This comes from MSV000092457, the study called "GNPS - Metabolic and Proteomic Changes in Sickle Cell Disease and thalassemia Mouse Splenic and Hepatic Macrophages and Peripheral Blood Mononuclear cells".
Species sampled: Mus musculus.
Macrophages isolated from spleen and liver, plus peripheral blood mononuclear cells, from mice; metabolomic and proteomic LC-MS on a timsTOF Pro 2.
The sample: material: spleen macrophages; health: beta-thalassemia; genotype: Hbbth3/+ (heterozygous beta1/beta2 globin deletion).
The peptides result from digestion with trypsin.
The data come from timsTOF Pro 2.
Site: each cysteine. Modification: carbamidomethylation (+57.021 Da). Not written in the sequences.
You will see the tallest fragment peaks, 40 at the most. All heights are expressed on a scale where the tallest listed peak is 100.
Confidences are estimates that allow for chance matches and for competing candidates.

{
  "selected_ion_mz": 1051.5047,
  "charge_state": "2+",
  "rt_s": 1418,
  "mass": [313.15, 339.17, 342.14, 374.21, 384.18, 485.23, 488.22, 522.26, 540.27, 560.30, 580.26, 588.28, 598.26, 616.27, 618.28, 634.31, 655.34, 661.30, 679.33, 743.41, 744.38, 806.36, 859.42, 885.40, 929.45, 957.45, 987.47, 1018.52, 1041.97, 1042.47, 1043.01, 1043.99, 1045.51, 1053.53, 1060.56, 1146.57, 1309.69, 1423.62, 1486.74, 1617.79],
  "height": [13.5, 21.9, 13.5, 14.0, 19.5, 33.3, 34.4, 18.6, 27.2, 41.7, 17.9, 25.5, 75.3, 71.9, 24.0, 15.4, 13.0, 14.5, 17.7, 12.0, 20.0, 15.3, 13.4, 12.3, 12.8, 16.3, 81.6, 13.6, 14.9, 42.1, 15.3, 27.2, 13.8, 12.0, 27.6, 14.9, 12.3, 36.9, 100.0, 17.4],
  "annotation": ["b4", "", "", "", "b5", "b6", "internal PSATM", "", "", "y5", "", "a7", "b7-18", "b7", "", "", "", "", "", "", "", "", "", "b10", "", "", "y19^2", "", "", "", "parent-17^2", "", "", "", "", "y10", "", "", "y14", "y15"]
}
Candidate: GAPSATMPATAETQEVADQVK (confidence 90%)
Modified residues: none
Molecular formula: C87H144N24O34S
Theoretical neutral mass: 2100.9997 Da
Precursor mass error: -2.3 ppm
Explained intensity: 53%
Bond coverage: 8 of 20
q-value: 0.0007
Protein match: Cystatin-B (Cstb, Q62426)
Precursor neutral mass: 2100.995 Da
Peptide ends: one end was not made by the enzyme
Order not fixed by the main ion series: G1-A2, P3-S4, P8-T10, E12-V16, A17-K21